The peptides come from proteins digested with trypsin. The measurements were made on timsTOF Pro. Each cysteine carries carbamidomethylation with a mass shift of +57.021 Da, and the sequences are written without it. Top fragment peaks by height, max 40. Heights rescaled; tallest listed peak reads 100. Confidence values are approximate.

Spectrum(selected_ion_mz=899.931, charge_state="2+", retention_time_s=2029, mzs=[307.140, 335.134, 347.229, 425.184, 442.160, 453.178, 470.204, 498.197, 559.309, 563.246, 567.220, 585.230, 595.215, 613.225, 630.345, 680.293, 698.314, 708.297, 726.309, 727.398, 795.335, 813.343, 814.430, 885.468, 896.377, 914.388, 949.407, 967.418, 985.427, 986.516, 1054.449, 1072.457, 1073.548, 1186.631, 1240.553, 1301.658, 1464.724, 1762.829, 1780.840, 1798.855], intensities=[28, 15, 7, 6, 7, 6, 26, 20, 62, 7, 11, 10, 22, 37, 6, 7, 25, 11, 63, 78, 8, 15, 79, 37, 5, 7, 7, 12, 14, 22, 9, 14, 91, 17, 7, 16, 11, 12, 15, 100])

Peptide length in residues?
Residues: 18.

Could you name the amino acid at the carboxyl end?
Lysine (K).

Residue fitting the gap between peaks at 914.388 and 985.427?
The spacing of 71.039 matches alanine (A), whose residue mass is 71.037.

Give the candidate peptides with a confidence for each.
GGGYYDISTASPAPDLSK
Conf.: high
Alternatives: nothing close

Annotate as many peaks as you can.
347.229 (y3), 559.309 (y5), 630.345 (y6), 727.398 (y7), 814.430 (y8), 885.468 (y9), 986.516 (y10), 1073.548 (y11), 1186.631 (y12), 1301.658 (y13), 1464.724 (y14), 335.134 (b4), 498.197 (b5), 613.225 (b6), 726.309 (b7), 813.343 (b8), 914.388 (b9), 985.427 (b10), 1072.457 (b11), 1240.553 (b13), 595.215 (b6-H2O), 708.297 (b7-H2O), 795.335 (b8-H2O), 896.377 (b9-H2O), 967.418 (b10-H2O), 1054.449 (b11-H2O), 307.140 (a4), 470.204 (a5), 585.230 (a6), 698.314 (a7), 1798.855 (prec), 442.160 (internal YYD)

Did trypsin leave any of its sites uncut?
No, none.